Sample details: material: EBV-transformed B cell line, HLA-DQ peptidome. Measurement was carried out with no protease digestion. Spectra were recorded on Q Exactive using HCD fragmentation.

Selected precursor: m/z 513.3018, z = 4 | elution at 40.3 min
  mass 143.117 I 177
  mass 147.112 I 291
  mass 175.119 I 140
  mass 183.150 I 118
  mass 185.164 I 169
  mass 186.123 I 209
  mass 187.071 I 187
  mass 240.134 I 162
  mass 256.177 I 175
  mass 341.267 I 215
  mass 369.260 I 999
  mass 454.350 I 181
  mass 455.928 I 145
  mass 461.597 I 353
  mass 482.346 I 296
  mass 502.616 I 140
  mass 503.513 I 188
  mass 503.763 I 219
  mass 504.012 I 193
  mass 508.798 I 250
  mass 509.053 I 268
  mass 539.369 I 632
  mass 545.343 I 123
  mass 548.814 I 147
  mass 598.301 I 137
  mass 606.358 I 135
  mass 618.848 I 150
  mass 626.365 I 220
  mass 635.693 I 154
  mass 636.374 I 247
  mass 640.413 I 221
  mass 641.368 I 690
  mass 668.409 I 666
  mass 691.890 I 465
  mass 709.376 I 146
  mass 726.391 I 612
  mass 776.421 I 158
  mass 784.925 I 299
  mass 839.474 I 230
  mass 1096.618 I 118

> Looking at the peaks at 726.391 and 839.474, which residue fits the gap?
Observed difference: 113.083. Matching residue: leucine or isoleucine (L/I). Residue mass: 113.084.

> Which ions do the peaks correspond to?
147.11 y_1
186.12 GK internal
187.07 GE internal
256.18 b_2
341.27 a_3
369.26 b_3
454.35 a_4
461.60 y_11^3
482.35 b_4
508.80 p-H2O^4
509.05 p-H2O^4 iso1
539.37 b_5
548.81 y_8^2
606.36 b_11^2
640.41 a_6
641.37 y_10^2
668.41 b_6
691.89 y_11^2
709.38 y_5-NH3
726.39 y_5
776.42 y_13-NH3^2
784.93 y_13^2
839.47 y_6
1096.62 y_8

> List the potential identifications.
RVLLGETGKEKLPRYYK, 0.99

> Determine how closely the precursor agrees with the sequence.
We calculate m/z 513.3007, so the error is +2.2 ppm.

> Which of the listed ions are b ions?
b2, b3, b4, b5, b6 and b11.